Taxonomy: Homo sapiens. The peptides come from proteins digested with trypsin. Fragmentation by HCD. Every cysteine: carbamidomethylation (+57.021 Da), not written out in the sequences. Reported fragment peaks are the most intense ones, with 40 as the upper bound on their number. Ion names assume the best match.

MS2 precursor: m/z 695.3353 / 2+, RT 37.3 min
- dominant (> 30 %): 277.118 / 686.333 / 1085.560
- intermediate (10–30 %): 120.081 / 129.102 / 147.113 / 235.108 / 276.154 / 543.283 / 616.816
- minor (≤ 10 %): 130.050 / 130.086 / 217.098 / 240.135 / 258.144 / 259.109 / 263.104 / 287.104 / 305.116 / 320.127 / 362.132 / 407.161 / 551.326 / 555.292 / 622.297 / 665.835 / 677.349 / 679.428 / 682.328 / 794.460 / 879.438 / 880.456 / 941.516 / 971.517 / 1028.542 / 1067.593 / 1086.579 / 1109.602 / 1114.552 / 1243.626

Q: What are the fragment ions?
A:
  686.333 prec-H2O 2+
  277.118 a2
  1085.560 y9
  120.081 imm. F
  235.108 SF internal
  147.113 y1
  276.154 y2
  129.102 y1-H2O
  616.816 y10 2+
  543.283 y9 2+
  1028.542 y8
  258.144 y2-H2O
  362.132 b3
  941.516 y7
  287.104 b2-H2O
  305.116 b2
  130.086 y1-NH3
  263.104 FD internal
  130.050 a1
  551.326 y4
  622.297 b10 2+
  217.098 SF-H2O internal

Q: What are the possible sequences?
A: [+42.0106]-DFGSFDKFKEK
Conf.: 99%

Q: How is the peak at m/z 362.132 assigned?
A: m/z 362.132 is due to b3, that is, the first 3 residues (DFG), charge 1+.

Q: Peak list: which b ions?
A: b2, b3 and b10.

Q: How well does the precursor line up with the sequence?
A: The m/z calculates to 695.3379, so the error is -3.7 ppm.